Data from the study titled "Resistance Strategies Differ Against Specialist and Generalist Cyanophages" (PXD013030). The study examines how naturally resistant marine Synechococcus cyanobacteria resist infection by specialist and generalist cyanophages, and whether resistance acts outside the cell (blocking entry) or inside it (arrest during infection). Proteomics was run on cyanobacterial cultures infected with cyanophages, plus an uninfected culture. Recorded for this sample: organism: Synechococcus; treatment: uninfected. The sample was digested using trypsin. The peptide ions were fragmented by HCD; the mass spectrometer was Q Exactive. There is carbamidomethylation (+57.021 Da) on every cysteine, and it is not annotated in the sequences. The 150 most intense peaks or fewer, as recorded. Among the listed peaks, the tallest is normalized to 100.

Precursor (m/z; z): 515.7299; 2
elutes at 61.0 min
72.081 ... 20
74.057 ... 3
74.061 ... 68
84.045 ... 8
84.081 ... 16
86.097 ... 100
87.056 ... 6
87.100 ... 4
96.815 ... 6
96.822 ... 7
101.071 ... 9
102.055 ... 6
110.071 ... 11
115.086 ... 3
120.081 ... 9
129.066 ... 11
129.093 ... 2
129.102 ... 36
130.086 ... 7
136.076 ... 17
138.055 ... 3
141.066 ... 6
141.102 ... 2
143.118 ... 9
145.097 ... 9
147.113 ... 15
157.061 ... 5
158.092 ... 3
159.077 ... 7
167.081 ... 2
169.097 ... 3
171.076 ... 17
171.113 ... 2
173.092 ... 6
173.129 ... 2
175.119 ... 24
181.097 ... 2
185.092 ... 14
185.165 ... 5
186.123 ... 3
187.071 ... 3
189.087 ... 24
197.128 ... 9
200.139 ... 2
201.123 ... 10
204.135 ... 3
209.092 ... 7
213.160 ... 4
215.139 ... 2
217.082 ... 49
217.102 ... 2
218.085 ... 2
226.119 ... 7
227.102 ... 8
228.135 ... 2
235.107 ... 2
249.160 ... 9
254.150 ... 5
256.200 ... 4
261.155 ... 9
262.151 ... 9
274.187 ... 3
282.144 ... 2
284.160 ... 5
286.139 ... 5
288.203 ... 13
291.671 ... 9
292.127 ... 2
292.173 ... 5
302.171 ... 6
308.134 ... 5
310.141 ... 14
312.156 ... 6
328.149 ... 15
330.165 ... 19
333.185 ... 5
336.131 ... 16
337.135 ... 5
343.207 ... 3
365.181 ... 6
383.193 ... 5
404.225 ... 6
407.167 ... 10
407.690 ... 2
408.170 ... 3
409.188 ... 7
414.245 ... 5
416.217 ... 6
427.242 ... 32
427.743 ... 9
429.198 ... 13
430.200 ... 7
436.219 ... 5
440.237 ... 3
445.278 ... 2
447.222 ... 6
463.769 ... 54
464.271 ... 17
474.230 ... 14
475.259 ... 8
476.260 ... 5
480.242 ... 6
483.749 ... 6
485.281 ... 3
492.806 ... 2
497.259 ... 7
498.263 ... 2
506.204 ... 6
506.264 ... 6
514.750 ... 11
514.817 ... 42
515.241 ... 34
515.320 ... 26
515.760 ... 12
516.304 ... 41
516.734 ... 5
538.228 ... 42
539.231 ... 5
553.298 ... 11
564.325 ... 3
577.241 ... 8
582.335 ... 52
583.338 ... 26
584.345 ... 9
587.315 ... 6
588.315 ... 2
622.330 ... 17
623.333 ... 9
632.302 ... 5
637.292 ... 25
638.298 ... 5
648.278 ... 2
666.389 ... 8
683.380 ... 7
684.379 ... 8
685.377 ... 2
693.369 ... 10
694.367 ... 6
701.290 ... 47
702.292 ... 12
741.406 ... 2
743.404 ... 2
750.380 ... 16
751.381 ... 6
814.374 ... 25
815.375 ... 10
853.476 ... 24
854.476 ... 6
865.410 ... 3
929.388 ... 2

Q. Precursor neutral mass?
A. The m/z less the proton mass (1.00728), all multiplied by 2, is 1029.445 Da.

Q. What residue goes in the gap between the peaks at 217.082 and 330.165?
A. The residue matching the gap of 113.083 is leucine or isoleucine (L/I), residue mass 113.084.

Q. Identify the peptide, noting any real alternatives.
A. TDLYEM[Oxidation]SR (firm)

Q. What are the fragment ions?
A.
y1	175.119
y2	262.151
y3	409.188
y4	538.228
y5	701.290
y6	814.374
y6(2+)	407.690
b2	217.082
b3	330.165
y1-NH3	158.092
y4-CH4SO	474.230
y5-CH4SO	637.292
y6-CH4SO	750.380
b3-H2O	312.156
a1	74.061
a2	189.087
a3	302.171
immonium E-H2O	84.045
immonium L/I	86.097
immonium E	102.055
immonium Y	136.076
immonium L/I iso1	87.100
b2 iso1	218.085
y4 iso1	539.231
y5-CH4SO iso1	638.298
y5 iso1	702.292
y6-CH4SO iso1	751.381
y6 iso1	815.375